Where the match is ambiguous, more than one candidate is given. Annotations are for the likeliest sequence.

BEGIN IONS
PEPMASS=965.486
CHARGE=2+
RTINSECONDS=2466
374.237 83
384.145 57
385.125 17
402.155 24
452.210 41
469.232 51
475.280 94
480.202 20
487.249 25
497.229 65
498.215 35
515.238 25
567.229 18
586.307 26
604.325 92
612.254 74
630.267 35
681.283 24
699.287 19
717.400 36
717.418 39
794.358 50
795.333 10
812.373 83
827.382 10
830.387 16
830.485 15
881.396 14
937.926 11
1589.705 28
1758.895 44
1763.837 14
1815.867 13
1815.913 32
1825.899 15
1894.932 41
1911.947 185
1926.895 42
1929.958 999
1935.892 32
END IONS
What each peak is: no assignments
Proposed peptides: not identified
Precursor neutral mass: 1928.957 Da

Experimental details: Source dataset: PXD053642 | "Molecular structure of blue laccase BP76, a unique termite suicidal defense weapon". This sample is of Neocapritermes taracua origin. The study determines the structure of the native blue laccase BP76 that termite workers store externally for suicidal colony defence. A single LC-MS/MS run of digested purified protein was used to characterise the modification product of a K189–C292 crosslink and to confirm suspected sequence mutations. The protease here was trypsin. The mass spectrometer was timsTOF SCP.